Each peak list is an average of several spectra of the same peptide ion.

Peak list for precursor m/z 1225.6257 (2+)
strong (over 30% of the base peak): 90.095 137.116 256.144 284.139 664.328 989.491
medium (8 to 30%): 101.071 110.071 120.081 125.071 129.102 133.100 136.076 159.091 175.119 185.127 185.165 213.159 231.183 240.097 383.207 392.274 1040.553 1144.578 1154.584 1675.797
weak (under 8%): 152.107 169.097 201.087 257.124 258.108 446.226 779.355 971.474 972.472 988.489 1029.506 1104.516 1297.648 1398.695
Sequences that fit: {"AEQQLDK[Label:13C(6)15N(2)]DSAIVPVYYYVNAR": 0.60}
Ion assignments: 175.119 = y1 | 1144.578 = y9 | 201.087 = b2 | 988.489 = y17-H2O^2 | 101.071 = immonium Q | 136.076 = immonium Y

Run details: The sample material stems from Escherichia coli. The peptide ions were fragmented by HCD.